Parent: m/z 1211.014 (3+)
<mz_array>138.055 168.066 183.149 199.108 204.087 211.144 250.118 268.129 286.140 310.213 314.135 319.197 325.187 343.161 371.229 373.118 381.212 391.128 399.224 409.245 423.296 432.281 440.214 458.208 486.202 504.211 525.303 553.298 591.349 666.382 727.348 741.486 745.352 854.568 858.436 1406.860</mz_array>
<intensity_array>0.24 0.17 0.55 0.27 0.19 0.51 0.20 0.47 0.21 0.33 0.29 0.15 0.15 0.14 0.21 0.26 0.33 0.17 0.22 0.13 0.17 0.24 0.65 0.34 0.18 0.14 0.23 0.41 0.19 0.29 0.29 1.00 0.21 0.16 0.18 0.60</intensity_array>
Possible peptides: {"EM(ox)NIQLLQTVTETVPLPTSLPLNDIIPIVLTAK": "fairly high"}
Modified residues: oxidation on M2
Molecular formula: C164H280N38O51S
Calculated mass: 3630.0205 Da
Bond coverage: 9 of 32
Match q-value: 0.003
Stretches of unproven order: E1-N3, Q5-L6, Q8-L20, P21-I25, P27-V29, T31-K33
Annotation:
319.197 y3
432.281 y4
741.486 y7
854.568 y8
1406.860 y13
391.128 b3
504.211 b4
745.352 b6
858.436 b7
373.118 b3-H2O
440.214 b4-CH4SO
486.202 b4-H2O
727.348 b6-H2O
268.129 int PTS-H2O
286.140 int PTS
310.213 int VPL
325.187 int PLN
343.161 int LND
399.224 int LPTS
409.245 int PLPT
423.296 int IPIV
553.298 int PLNDI
666.382 int PLNDII

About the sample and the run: This one is from Rattus norvegicus. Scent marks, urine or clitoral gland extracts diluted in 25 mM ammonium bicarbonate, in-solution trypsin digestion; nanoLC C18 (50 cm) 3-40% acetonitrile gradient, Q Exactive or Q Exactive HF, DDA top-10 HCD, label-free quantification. Recorded for this sample: method: nanoLC-MS/MS, data-dependent acquisition, label-free. The proteins underwent trypsin digestion.